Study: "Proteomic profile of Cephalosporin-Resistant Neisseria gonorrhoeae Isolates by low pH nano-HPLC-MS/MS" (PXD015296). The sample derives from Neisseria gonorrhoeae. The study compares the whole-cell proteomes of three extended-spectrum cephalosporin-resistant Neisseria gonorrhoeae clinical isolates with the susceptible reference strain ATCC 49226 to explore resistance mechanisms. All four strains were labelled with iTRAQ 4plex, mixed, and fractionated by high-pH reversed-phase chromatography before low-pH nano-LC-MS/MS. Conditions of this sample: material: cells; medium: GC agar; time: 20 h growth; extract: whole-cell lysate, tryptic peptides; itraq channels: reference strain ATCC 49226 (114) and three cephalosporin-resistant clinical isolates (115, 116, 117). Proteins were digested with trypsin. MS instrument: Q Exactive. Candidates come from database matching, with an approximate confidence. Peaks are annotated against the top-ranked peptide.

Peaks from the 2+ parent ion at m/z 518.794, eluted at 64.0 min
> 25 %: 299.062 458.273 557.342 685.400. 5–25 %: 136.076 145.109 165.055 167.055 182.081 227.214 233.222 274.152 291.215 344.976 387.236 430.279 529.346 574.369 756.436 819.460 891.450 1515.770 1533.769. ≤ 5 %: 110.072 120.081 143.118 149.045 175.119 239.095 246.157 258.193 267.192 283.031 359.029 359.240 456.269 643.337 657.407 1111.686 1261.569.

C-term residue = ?
Residue: tyrosine (Y).

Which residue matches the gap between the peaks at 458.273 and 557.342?
Observed 99.069, residue mass 99.068, matched to valine (V).

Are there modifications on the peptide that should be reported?
Yes. On the peptide: an iTRAQ 4-plex tag on the N-terminus.

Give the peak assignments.
182.081  y1 +Y
274.152  b1 +[iTRAQ4plex]-E
387.236  b2 +L
458.273  b3 +A
557.342  b4 +V
685.400  b5 +Q
756.436  b6 +A
246.157  a1
359.240  a2
430.279  a3
529.346  a4
657.407  a5
136.076  Imm-Y
145.109  tag ion

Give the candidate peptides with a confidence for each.
[iTRAQ4plex]-ELAVQAVY
Confidence: almost certain